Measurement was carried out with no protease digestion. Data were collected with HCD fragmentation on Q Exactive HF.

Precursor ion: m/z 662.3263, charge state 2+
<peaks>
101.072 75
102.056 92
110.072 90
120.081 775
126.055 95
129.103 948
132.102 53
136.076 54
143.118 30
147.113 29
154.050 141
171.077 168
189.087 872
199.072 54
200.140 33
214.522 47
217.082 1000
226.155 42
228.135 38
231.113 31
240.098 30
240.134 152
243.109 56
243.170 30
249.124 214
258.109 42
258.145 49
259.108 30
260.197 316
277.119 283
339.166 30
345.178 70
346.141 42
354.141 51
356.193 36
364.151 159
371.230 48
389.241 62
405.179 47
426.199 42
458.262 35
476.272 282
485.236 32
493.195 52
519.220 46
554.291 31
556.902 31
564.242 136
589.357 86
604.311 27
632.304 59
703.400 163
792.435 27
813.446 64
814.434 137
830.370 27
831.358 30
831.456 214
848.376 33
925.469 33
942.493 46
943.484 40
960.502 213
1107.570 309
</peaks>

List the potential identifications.
SEFEQNLSEKL
Chance of being right: 0.99

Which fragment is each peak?
immonium Q = 101.072, immonium E = 102.056, immonium F = 120.081, y1 = 132.102, a2 = 189.087, b2-H2O = 199.072, int(NL-CO) = 200.140, b2 = 217.082, int(NL) = 228.135, int(EQ-H2O) = 240.098, int(EK-H2O) = 240.134, int(QN) = 243.109, y2-NH3 = 243.170, int(EF-CO) = 249.124, int(EQ) = 258.109, int(EK) = 258.145, int(EF-H2O) = 259.108, y2 = 260.197, int(EF) = 277.119, int(SEK) = 345.178, b3-H2O = 346.141, int(QNL) = 356.193, b3 = 364.151, y3-H2O = 371.230, y3 = 389.241, int(FEQ) = 405.179, y4-H2O = 458.262, y4 = 476.272, int(EQNL) = 485.236, b4 = 493.195, int(FEQN) = 519.220, y9^2 = 554.291, y5 = 589.357, y6 = 703.400, y7-H2O = 813.446, y7-NH3 = 814.434, b7-H2O = 830.370, b7-NH3 = 831.358, y7 = 831.456, b7 = 848.376, y8-H2O = 942.493, y8 = 960.502, y9 = 1107.570

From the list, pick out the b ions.
b2, b3, b4 and b7.

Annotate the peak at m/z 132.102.
For m/z 132.102, the assignment is y1: the last residue (L), charge 1+.

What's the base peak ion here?
m/z 217.082 represents b2, namely the first 2 residues (SE), charge 1+.